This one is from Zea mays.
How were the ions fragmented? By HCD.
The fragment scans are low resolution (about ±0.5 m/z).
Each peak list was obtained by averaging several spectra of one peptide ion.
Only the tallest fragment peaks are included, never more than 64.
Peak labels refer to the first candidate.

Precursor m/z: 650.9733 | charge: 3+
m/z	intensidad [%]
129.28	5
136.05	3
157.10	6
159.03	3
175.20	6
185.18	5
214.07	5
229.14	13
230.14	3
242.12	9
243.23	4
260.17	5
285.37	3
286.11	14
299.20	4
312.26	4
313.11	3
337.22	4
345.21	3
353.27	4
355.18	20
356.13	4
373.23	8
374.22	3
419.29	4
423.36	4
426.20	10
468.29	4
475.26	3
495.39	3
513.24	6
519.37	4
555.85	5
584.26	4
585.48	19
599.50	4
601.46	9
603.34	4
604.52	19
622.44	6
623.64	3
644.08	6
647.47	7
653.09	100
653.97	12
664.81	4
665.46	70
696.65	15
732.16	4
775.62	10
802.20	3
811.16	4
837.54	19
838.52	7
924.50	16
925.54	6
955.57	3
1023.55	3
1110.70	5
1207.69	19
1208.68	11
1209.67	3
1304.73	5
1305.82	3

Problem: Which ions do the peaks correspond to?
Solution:
y1	175.20
y2	312.26
y3	475.26
y4	603.34
y6	837.54
y6^2	419.29
y7	924.50
y8	1023.55
y9	1110.70
y9^2	555.85
y10	1207.69
y10^2	604.52
y11	1304.73
y11^2	653.09
y12^2	696.65
y13^2	732.16
y14^2	775.62
y15^2	811.16
b8	647.47
y4-H2O	585.48
imm. Y	136.05
y6 isotope	838.52
y7 isotope	925.54
y10 isotope	1208.68
y11 isotope	1305.82

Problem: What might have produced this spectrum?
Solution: ADGSASASPPSVSPHQYHR, probability 99%

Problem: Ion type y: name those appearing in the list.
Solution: y1, y2, y3, y4, y6, y7, y8, y9, y10, y11, y12, y13, y14 and y15.

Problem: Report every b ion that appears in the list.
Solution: b8.